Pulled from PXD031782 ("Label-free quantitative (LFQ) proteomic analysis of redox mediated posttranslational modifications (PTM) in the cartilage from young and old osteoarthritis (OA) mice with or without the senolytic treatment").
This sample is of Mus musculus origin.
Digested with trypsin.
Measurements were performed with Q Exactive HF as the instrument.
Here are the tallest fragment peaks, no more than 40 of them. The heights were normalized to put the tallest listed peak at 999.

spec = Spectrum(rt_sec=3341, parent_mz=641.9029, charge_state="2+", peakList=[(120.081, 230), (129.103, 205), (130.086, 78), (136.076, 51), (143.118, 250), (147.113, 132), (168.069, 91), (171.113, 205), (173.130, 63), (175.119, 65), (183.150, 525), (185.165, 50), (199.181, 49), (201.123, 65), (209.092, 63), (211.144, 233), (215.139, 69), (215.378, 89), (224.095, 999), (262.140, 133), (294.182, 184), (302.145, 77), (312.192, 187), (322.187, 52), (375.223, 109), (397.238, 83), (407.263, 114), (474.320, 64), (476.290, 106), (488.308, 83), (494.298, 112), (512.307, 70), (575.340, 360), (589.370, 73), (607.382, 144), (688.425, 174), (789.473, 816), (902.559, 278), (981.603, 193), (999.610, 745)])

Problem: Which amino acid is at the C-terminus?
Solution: K = lysine.

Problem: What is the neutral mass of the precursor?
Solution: 1281.791 Da, calculated as (m/z − 1.00728) × 2.

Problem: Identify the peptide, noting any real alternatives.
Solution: GLIPLTISLLDK (very high)

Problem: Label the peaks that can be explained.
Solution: 147.113 y1+, 262.140 y2+, 375.223 y3+, 488.308 y4+, 575.340 y5+, 688.425 y6+, 789.473 y7+, 902.559 y8+, 999.610 y9+, 171.113 b2+, 129.103 y1-H2O+, 130.086 y1-NH3+, 981.603 y9-H2O+, 143.118 a2+, 173.130 int IS-CO, 183.150 int IP-CO, 201.123 int IS, 211.144 int IP, 215.139 int LT, 294.182 int PLT-H2O, 312.192 int PLT, 512.307 int PLTIS

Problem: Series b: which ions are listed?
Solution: b2.

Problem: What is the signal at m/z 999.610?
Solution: The identity of the m/z 999.610 peak is y9+: the last 9 residues (PLTISLLDK), charge 1+.